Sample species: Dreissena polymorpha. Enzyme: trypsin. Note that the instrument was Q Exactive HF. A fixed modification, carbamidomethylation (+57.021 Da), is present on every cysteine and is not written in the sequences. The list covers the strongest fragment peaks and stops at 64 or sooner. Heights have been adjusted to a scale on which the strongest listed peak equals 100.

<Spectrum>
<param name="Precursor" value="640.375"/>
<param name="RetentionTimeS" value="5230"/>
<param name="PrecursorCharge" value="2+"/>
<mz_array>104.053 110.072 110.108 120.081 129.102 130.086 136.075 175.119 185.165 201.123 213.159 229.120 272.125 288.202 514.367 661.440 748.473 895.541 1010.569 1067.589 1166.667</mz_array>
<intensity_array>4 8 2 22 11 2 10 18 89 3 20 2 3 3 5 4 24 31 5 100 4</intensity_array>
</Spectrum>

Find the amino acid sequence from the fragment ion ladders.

Since the precursor at m/z 640.375 has charge 2+, its neutral mass is 1278.735 Da.

The y series is read from the C-terminus and starts from water plus a proton (19.018):
y1 175.119: +156.101 = R
y2 288.202: +113.083 = L/I
y4 514.367: +226.165 = a mass that would fit L/I + L/I
y5 661.440: +147.073 = F
y6 748.473: +87.033 = S
y7 895.541: +147.068 = F
y8 1010.569: +115.028 = D
y9 1067.589: +57.020 = G
y10 1166.667: +99.078 = V
Gap from the last y ion to MH+: 113.08 = L/I

Partial sequence: LVGDFSF[226.165 Da]LR. Leu and Ile weigh the same, so both are written L.

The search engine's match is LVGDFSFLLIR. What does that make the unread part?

LL weighs 226.168, for the gap of 226.165.
Calculated mass 1278.734 Da; observed 1278.735 Da.

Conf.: 0.99
Ions assigned: y9 = 1067.589 | a2 = 185.165 | y7 = 895.541 | y6 = 748.473 | imm F = 120.081 | b2 = 213.159 | y1 = 175.119 | y4 = 514.367 | y8 = 1010.569 | y5 = 661.440 | y10 = 1166.667 | internal-VGD = 272.125 | y2 = 288.202